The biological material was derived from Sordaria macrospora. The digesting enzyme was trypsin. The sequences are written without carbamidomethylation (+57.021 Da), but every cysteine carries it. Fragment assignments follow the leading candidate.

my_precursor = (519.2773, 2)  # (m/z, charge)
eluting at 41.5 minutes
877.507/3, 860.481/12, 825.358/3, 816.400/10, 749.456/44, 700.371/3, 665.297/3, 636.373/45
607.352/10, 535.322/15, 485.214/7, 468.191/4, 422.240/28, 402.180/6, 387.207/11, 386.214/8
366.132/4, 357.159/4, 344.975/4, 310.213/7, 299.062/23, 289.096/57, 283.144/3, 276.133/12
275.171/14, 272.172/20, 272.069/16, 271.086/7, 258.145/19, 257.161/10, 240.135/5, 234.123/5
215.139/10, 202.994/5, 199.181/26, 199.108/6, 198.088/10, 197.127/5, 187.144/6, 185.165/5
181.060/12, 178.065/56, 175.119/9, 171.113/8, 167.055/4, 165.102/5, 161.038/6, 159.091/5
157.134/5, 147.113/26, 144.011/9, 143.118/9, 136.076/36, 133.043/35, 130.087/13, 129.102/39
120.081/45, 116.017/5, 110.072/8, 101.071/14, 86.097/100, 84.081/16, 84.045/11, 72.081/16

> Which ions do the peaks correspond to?
y1 +K: 147.113
y2 +Q: 275.171
y3 +F: 422.240
y4 +L: 535.322
y5 +T: 636.373
y6 +I: 749.456
y7 +Q: 877.507
b2 +CQ: 289.096
b3 +I: 402.180
y1-H2O: 129.102
y1-NH3: 130.087
y2-H2O: 257.161
y2-NH3: 258.145
y7-NH3: 860.481
b2-H2O: 271.086
b2-NH3: 272.069
b4-H2O: 485.214
a1: 133.043
internal IT-CO: 187.144
internal IT-H2O: 197.127
internal IT: 215.139
internal FQ: 276.133
immonium Q-NH3: 84.045
immonium K-NH3: 84.081
immonium L/I: 86.097
immonium Q: 101.071
immonium F: 120.081

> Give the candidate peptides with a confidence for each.
CQITLFQK
Chance of being right: 99%